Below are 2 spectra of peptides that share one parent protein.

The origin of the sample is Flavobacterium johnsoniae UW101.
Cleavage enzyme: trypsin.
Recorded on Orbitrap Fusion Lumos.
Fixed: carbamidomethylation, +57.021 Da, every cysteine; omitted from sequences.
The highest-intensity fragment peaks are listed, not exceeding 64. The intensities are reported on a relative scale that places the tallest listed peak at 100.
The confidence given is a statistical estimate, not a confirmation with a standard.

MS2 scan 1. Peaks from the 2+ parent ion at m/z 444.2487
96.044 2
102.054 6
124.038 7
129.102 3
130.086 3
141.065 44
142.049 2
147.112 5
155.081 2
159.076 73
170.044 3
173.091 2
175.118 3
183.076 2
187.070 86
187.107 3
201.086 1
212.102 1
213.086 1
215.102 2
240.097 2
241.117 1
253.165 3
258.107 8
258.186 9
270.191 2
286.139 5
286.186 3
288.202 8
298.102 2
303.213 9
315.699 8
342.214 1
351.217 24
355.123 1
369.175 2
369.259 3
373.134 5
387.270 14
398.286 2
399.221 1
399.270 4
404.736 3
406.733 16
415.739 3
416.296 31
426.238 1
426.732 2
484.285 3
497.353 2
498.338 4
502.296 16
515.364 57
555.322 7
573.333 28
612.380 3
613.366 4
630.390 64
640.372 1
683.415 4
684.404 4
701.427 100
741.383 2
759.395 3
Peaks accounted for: y1 (147.112) | y2 (303.213) | y3 (416.296) | y4 (515.364) | y4^2 (258.186) | y5 (630.390) | y5^2 (315.699) | y6 (701.427) | y6^2 (351.217) | y7^2 (415.739) | b2 (187.070) | b3 (258.107) | b4 (373.134) | b7 (741.383) | y1-H2O (129.102) | y1-NH3 (130.086) | y2-NH3 (286.186) | y3-H2O (398.286) | y3-NH3 (399.270) | y4-H2O (497.353) | y4-NH3 (498.338) | y5-H2O (612.380) | y5-NH3 (613.366) | y6-H2O (683.415) | y6-NH3 (684.404) | y6-H2O^2 (342.214) | y7-H2O^2 (406.733) | b3-H2O (240.097) | b4-H2O (355.123) | a2 (159.076) | EA-CO internal (173.091) | EA-H2O internal (183.076) | DV-CO internal (187.107) | EA internal (201.086) | DV internal (215.102) | LR internal (270.191) | ADV internal (286.139) | VLR internal (369.259) | ADVL internal (399.221) | DVLR internal (484.285) | E immonium (102.054)
Top candidate: GEADVLRK
Conf.: very strong, 99%

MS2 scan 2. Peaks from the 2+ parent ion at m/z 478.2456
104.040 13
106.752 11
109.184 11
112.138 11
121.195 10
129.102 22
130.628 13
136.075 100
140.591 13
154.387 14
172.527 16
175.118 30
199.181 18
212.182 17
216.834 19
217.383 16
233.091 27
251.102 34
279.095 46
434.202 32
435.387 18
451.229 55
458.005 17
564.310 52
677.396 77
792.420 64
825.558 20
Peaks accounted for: y1 (175.118) | y3 (451.229) | y4 (564.310) | y5 (677.396) | y6 (792.420) | b2 (279.095) | y3-NH3 (434.202) | a2 (251.102) | Y immonium (136.075)
Top candidate: YDLLFER
Conf.: very strong, 99%

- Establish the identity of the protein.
  DNA polymerase III subunit alpha (Fjoh_1310, A5FKC9).